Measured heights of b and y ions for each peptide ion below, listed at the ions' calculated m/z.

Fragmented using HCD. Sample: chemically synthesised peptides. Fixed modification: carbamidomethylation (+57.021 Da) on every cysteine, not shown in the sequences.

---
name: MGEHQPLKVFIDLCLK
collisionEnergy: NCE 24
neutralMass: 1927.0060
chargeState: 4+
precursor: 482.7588
mzs: [147.113, 260.197, 267.159, 292.118, 324.673, 381.215, 389.871, 420.228, 449.269, 454.749, 455.171, 465.908, 504.283, 510.768, 533.312, 537.641, 568.331, 580.655, 583.229, 584.303, 599.662, 640.845, 648.339, 673.399, 698.358, 737.429, 761.423, 908.491, 1007.559]
intensities: [3, 2, 1, 7, 1, 2, 2, 7, 4, 2, 5, 4, 1, 2, 8, 4, 2, 4, 2, 6, 100, 2, 19, 20, 7, 3, 5, 4, 2]
label: ["y1", "y2", "y4 2+", "b5 2+", "y5 2+", "y6 2+", "b10 3+", "y3", "y11 3+", "y7 2+", "b4", "b12 3+", "y8 2+", "b9 2+", "y4", "y13 3+", "y9 2+", "y14 3+", "b5", "b10 2+", "y15 3+", "b11 2+", "y5", "y11 2+", "b12 2+", "y12 2+", "y6", "y7", "y8"]

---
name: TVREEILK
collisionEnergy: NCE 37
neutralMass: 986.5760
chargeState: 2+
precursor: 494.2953
mzs: [147.113, 201.123, 260.197, 308.158, 357.224, 373.281, 486.267, 615.310, 728.394, 787.467, 841.478]
intensities: [50, 3, 18, 7, 5, 2, 5, 100, 49, 2, 13]
label: ["y1", "b2", "y2", "b5 2+", "b3", "y3", "b4", "b5", "b6", "y6", "b7"]

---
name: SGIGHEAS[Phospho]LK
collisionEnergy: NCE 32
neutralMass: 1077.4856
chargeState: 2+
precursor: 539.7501
mzs: [145.061, 147.113, 258.145, 260.197, 315.166, 382.671, 411.181, 452.225, 581.268, 652.305, 764.334, 821.355]
intensities: [13, 100, 21, 30, 10, 7, 14, 25, 40, 13, 10, 20]
label: ["b2", "y1", "b3", "y2", "b4", "y6 2+", "y7 2+", "b5", "b6", "b7", "y6", "y7"]

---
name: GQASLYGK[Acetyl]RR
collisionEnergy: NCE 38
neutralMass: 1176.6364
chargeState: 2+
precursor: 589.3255
mzs: [175.119, 186.087, 257.124, 344.156, 361.209, 461.267, 496.785, 560.815, 721.410, 1003.532]
intensities: [69, 100, 31, 11, 10, 13, 15, 12, 13, 14]
label: ["y1", "b2", "b3", "b4", "y5 2+", "y7 2+", "y8 2+", "y9 2+", "y5", "b9"]

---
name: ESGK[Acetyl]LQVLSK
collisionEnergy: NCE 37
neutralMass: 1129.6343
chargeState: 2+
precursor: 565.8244
mzs: [147.113, 217.082, 234.145, 347.229, 429.276, 444.209, 446.297, 457.787, 574.356, 687.440, 857.545, 914.567, 1001.599]
intensities: [26, 6, 90, 65, 4, 5, 48, 1, 49, 100, 7, 21, 4]
label: ["y1", "b2", "y2", "y3", "y7 2+", "b4", "y4", "y8 2+", "y5", "y6", "y7", "y8", "y9"]

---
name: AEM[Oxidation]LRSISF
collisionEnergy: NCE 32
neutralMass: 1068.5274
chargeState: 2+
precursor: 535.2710
mzs: [166.086, 201.087, 253.118, 309.157, 348.122, 352.673, 435.231, 452.731, 609.336, 617.308, 704.340, 722.420, 817.424, 869.455, 904.456, 998.498]
intensities: [100, 34, 84, 2, 12, 6, 2, 5, 25, 14, 37, 36, 55, 59, 33, 3]
label: ["y1", "b2", "y2", "b5 2+", "b3", "b6 2+", "y7 2+", "b8 2+", "y5", "b5", "b6", "y6", "b7", "y7", "b8", "y8"]

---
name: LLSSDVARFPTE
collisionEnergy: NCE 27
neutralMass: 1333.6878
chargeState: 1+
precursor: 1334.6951
mzs: [346.161, 493.229, 516.266, 615.335, 649.330, 686.372, 720.367, 819.436, 842.473, 934.463, 989.541, 1108.527, 1187.642]
intensities: [5, 7, 3, 4, 3, 3, 7, 100, 27, 4, 23, 3, 8]
label: ["y3", "y4", "b5", "b6", "y5", "b7", "y6", "y7", "b8", "y8", "b9", "y10", "b11"]

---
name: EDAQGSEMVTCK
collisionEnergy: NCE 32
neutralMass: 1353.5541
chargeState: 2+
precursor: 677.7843
mzs: [147.113, 245.077, 307.143, 316.114, 408.191, 507.260, 613.263, 638.300, 767.343, 854.375, 911.396, 1039.455, 1110.492]
intensities: [12, 27, 34, 7, 68, 25, 2, 21, 19, 22, 100, 10, 6]
label: ["y1", "b2", "y2", "b3", "y3", "y4", "y11 2+", "y5", "y6", "y7", "y8", "y9", "y10"]

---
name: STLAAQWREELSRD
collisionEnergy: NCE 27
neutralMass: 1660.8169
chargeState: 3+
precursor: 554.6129
mzs: [134.045, 189.087, 302.171, 373.208, 452.728, 545.767, 609.797, 645.315, 680.834, 737.376, 748.347, 764.897, 787.900]
intensities: [6, 17, 4, 4, 3, 11, 15, 58, 98, 100, 3, 4, 3]
label: ["y1", "b2", "b3", "b4", "y7 2+", "y8 2+", "y9 2+", "y10 2+", "y11 2+", "y12 2+", "y6", "b13 2+", "y13 2+"]

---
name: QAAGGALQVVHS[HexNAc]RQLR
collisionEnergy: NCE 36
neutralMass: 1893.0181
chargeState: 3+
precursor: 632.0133
mzs: [175.119, 200.103, 271.140, 549.804, 599.339, 663.368, 719.910, 755.428, 783.939, 812.450, 847.968, 883.487]
intensities: [18, 14, 3, 9, 13, 38, 30, 18, 35, 80, 100, 20]
label: ["y1", "b2", "b3", "y7 2+", "y8 2+", "y9 2+", "y10 2+", "y11 2+", "y12 2+", "y13 2+", "y14 2+", "y15 2+"]

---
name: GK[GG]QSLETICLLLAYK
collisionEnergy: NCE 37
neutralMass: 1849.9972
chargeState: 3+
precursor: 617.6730
mzs: [147.113, 300.167, 310.176, 381.213, 428.225, 429.719, 440.752, 494.297, 515.257, 566.277, 607.381, 628.341, 720.465, 757.384, 858.432, 880.496, 971.516, 993.580, 1094.628, 1131.546]
intensities: [33, 18, 52, 59, 19, 4, 6, 54, 14, 3, 54, 22, 49, 18, 33, 100, 6, 12, 11, 3]
label: ["y1", "b2", "y2", "y3", "b3", "b7 2+", "y7 2+", "y4", "b4", "b9 2+", "y5", "b5", "y6", "b6", "b7", "y7", "b8", "y8", "y9", "b9"]

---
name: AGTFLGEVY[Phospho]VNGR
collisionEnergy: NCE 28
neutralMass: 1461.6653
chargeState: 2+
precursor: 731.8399
mzs: [175.119, 230.114, 232.140, 346.183, 377.182, 445.252, 487.211, 490.266, 543.753, 688.281, 787.350, 916.392, 973.414, 1086.498, 1233.566]
intensities: [2, 7, 2, 3, 7, 7, 2, 2, 2, 16, 19, 5, 100, 31, 3]
label: ["y1", "b3", "y2", "y3", "b4", "y4", "y8 2+", "b5", "y9 2+", "y5", "y6", "y7", "y8", "y9", "y10"]